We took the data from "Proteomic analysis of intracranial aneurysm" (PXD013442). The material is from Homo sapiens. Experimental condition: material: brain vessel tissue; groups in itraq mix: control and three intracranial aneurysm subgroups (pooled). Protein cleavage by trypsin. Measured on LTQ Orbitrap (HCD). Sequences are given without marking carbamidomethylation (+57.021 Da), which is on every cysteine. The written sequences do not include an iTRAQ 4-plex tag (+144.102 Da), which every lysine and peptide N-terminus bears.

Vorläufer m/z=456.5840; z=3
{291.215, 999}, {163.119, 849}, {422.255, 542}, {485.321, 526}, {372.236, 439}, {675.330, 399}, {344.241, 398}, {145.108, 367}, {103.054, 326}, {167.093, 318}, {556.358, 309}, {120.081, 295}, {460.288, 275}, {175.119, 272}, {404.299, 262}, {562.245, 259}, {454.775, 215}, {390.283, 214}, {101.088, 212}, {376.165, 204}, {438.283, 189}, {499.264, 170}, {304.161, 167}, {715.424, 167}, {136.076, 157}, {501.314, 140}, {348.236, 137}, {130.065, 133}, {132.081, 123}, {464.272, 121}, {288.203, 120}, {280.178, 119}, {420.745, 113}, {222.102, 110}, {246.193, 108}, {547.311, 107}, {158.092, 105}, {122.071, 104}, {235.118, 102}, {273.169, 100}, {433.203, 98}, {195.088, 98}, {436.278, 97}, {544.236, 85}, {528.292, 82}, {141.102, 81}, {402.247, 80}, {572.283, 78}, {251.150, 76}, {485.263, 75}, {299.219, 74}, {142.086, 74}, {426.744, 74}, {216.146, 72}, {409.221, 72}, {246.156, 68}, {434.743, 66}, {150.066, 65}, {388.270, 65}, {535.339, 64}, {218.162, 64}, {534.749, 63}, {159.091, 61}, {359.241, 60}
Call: AGVLAHLEEER, probability 0.99
Chemical formula: C56[13C]3H98N17[15N]O19
Cleavages seen: 10 of 10
Measured neutral mass: 1366.730 Da
Residues the ladder does not order: none
Labelled peaks: b4+ at 485.321 | b3+ at 372.236 | y5+ at 675.330 | a3+ at 344.241 | tag ion at 145.108 | b5+ at 556.358 | y1+ at 175.119 | y4+ at 562.245 | y2+ at 304.161 | y1-NH3+ at 158.092 | b2+ at 273.169 | y3+ at 433.203 | y4-H2O+ at 544.236 | b1+ at 216.146